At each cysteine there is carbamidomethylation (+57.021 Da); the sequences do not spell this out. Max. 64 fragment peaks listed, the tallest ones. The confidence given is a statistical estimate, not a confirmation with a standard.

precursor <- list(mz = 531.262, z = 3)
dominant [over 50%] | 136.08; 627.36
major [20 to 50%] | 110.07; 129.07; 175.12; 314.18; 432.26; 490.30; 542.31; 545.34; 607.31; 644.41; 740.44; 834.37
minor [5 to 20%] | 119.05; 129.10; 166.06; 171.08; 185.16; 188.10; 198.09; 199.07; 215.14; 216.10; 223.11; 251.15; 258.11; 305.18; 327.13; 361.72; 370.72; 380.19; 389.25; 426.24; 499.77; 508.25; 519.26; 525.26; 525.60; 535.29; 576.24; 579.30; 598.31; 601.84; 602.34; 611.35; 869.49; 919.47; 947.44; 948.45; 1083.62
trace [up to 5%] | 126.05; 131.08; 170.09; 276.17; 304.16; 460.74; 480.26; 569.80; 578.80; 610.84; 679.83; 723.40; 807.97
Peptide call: QSYGSAEEIHTITR (99%)
Molecular formula: C67H106N20O25 | Intensity explained: 57% | Cleavages seen: 12 of 13 | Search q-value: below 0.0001 | Protein's organism: Bacillus subtilis | Observed mass: 1590.764 Da
Labelled peaks:
* 136.08 = imm Y
* 627.36 = y5
* 110.07 = imm H
* 490.30 = y4
* 175.12 = y1
* 314.18 = y5(2+)
* 607.31 = y11(2+)
* 740.44 = y6
* 251.15 = internal-IH
* 598.31 = y11-18(2+)
* 869.49 = y7
* 198.09 = b2-18
* 305.18 = y5-18(2+)
* 535.29 = y9(2+)
* 525.26 = p-18(3+)
* 188.10 = a2
* 216.10 = b2
* 361.72 = y6-18(2+)
* 499.77 = y8(2+)
* 370.72 = y6(2+)
* 199.07 = b2-17
* 576.24 = b6-18
* 426.24 = y7-18(2+)
* 380.19 = internal-EIH
* 579.30 = y10(2+) M+1
* 215.14 = internal-TI
* 389.25 = y3
* 276.17 = y2
* 578.80 = y10(2+)
* 569.80 = y10-18(2+)
* 679.83 = y12-18(2+)
Probable co-eluting peptide: GAEIHPNDIVIKER, 3+, precursor 530.96. Ions: b2 129.07, b3 258.11, y2 304.16, y3 432.26, b5 508.25, y4 545.34, y5 644.41

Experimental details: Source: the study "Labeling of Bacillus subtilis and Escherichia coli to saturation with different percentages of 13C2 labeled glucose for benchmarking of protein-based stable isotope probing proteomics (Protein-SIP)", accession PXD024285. The study covers Escherichia coli and Bacillus subtilis subsp. subtilis 6051-HGW. Conditions of this sample: strain: ATCC 6051; material: cells; medium: Bacillus minimal medium with glucose; treatment: glucose-2-13C labeling; dose: 0% 13C2 glucose (natural abundance). Cleavage enzyme: trypsin. Acquisition details: instrument Q Exactive Plus, fragmentation HCD.